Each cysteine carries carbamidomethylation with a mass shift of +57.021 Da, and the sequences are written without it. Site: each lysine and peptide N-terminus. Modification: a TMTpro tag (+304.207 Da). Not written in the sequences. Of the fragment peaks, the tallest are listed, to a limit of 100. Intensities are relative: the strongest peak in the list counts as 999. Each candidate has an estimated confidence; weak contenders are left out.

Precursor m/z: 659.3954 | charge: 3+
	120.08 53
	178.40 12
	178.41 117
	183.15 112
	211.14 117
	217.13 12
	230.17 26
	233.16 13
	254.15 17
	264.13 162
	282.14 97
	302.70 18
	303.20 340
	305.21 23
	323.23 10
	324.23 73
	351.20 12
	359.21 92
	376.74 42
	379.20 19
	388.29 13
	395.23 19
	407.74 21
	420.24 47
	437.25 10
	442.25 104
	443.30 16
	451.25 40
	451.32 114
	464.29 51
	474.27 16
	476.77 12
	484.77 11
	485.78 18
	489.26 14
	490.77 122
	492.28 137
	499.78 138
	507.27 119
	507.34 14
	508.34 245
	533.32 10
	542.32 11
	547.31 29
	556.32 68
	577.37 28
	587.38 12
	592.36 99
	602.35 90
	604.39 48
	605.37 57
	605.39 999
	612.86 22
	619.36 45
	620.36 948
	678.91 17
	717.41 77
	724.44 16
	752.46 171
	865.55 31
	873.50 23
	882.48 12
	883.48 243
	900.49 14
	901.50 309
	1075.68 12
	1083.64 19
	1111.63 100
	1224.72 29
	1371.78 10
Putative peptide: DSLPPSPLLFPGK
Conf.: almost certain, 99%
Chemical formula: C81[13C]14H152N16[15N]4O24 | Monoisotopic mass: 1975.1639 Da | Intensity explained: 80% | Cleavages seen: 10 of 12 | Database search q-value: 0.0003
Ion assignments: 120.08 (immonium F), 183.15 (LP-CO internal), 211.14 (LP internal), 264.13 (PPS-H2O internal), 282.14 (PPS internal), 303.20 (y3^2), 305.21 (tag ion), 324.23 (PLL internal), 376.74 (y4^2), 379.20 (PPSP internal), 395.23 (SLPP internal), 420.24 (b1), 451.32 (y1), 489.26 (b2-H2O), 492.28 (PPSPL internal), 507.27 (b2), 508.34 (y2), 587.38 (y3-H2O), 592.36 (a3), 602.35 (b3-H2O), 605.37 (PPSPLL internal), 605.39 (y3), 620.36 (b3), 678.91 (y10^2), 717.41 (b4), 752.46 (y4), 865.55 (y5), 873.50 (a6), 883.48 (b6-H2O), 901.50 (b6), 1075.68 (y7), 1083.64 (a8), 1111.63 (b8), 1224.72 (b9), 1371.78 (b10)

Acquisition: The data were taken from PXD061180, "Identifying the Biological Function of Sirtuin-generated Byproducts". Biological source: Homo sapiens. Conditions of this sample: strain: HCT116; material: cell lysate; extract: soluble fraction after 48-58 °C heat gradient; multiplexed treatments: water control, O-acetyl-ADP-ribose, ADP-ribose, nicotinamide, NAD, AMP (1 mM each). Digestion was done with trypsin. MS instrument: Orbitrap Fusion Lumos | fragmentation: HCD.